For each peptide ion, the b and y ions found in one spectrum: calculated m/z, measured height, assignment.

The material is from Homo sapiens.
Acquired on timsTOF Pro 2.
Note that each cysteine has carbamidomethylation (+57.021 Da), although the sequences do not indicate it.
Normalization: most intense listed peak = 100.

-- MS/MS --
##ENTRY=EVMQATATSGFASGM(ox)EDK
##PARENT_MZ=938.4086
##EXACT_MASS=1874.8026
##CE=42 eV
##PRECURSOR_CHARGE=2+
              mass/charge    relative abundance (%)                assignment
-----------------------------------------------------------------------------
                  559.254                        65                       b5+
                  731.339                        42                       b7+
                 1044.430                        25                      y10+
                 1145.478                       100                      y11+
                 1317.563                        29                      y13+

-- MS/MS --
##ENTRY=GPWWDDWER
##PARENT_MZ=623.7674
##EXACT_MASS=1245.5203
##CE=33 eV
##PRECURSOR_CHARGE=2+
              mass/charge    relative abundance (%)                assignment
-----------------------------------------------------------------------------
                  341.161                        28                       b3+
                  490.241                        37                       y3+
                  605.268                        37                       y4+
                  720.295                       100                       y5+
                  757.294                        32                       b6+
                  906.374                        76                       y6+
                 1092.453                        35                       y7+

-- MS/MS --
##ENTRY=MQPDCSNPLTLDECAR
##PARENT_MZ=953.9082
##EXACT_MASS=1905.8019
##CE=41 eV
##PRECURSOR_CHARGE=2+
              mass/charge    relative abundance (%)                assignment
-----------------------------------------------------------------------------
                  260.106                        70                       b2+
                  535.229                       100                       y4+
                  632.217                        83                       b5+
                  650.256                        66                       y5+
                  719.249                        58                       b6+
                  763.340                        68                       y6+
                  833.292                        44                       b7+
                  864.388                        43                       y7+
                 1043.428                        23                       b9+
                 1074.525                        87                       y9+
                 1188.568                        71                      y10+
                 1257.560                        58                      b11+
                 1647.710                        39                      y14+

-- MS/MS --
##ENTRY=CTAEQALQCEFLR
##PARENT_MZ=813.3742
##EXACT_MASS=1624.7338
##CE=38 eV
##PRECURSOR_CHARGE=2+
              mass/charge    relative abundance (%)                assignment
-----------------------------------------------------------------------------
                  262.086                        97                       b2+
                  333.123                        44                       b3+
                  435.271                       100                       y3+
                  462.165                        46                       b4+
                  564.314                        44                       y4+
                  590.224                        45                       b5+
                  661.261                        58                       b6+
                  724.345                        30                       y5+
                  774.345                        36                       b7+
                  852.403                        31                       y6+
                  965.487                        38                       y7+
                 1036.524                        60                       y8+
                 1164.583                        24                       y9+
                 1293.626                        15                      y10+

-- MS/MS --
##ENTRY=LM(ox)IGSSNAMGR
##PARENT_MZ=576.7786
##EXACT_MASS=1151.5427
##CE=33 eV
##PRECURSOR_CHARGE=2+
              mass/charge    relative abundance (%)                assignment
-----------------------------------------------------------------------------
                  261.127                        67                       b2+
                  363.181                        68                       y3+
                  434.218                       100                       y4+
                  518.264                        63                       b5+
                  548.261                        62                       y5+
                  605.296                        57                       b6+
                  719.339                        12                       b7+
                  722.325                        67                       y7+
                  779.346                        43                       y8+
                  790.376                        44                       b8+
                  892.431                        46                       y9+
                 1039.466                        54                      y10+

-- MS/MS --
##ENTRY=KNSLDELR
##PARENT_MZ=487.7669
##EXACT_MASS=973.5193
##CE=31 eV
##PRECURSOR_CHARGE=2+
              mass/charge    relative abundance (%)                assignment
-----------------------------------------------------------------------------
                  243.145                        51                       b2+
                  288.203                        20                       y2+
                  330.177                        30                       b3+
                  417.246                        77                       y3+
                  532.273                        51                       y4+
                  645.357                        44                       y5+
                  732.389                       100                       y6+
                  846.432                        40                       y7+

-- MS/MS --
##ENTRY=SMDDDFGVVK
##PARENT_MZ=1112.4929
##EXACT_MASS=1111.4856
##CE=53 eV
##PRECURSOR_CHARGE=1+
              mass/charge    relative abundance (%)                assignment
-----------------------------------------------------------------------------
                  402.271                       100                       y4+
                  549.340                        54                       y5+
                  664.366                        68                       y6+
                  768.250                        64                       b7+
                  867.319                        45                       b8+

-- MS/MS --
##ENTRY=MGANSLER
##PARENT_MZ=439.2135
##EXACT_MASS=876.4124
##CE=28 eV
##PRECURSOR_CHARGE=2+
              mass/charge    relative abundance (%)                assignment
-----------------------------------------------------------------------------
                  260.106                        42                       b3+
                  304.162                        38                       y2+
                  417.246                       100                       y3+
                  504.278                        84                       y4+
                  618.321                        78                       y5+
                  689.358                        46                       y6+
                  746.379                        96                       y7+

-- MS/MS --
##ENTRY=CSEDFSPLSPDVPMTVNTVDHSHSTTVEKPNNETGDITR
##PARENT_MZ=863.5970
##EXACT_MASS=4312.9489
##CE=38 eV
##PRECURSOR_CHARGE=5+
              mass/charge    relative abundance (%)                assignment
-----------------------------------------------------------------------------
                  492.139                        52                       b4+
                  561.299                        93                       y5+
                  639.208                        70                       b5+
                  726.240                        40                       b6+
                  791.389                        59                       y7+
                  936.377                        65                       b8+
                  993.480                       100                     y18++
                 1023.409                        54                       b9+
                 1116.528                        63                      y10+
                 1169.057                        81                     y21++
                 1235.489                        43                      b11+
                 1334.557                        50                      b12+

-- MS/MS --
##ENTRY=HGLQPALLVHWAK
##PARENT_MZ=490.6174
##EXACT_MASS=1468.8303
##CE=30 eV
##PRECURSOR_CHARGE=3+
              mass/charge    relative abundance (%)                assignment
-----------------------------------------------------------------------------
                  195.088                        14                       b2+
                  320.682                        20                      y5++
                  359.206                        24                      b7++
                  404.229                        28                       y3+
                  436.230                       100                       b4+
                  517.811                        21                      y9++
                  541.288                        30                       y4+
                  604.320                        14                       b6+
                  640.357                        21                       y5+
                  717.404                        31                       b7+
                  753.441                        12                       y6+
                  830.488                        11                       b8+
                  866.525                        17                       y7+
                  929.557                         9                       b9+
                  937.562                        11                       y8+
                 1034.615                        11                       y9+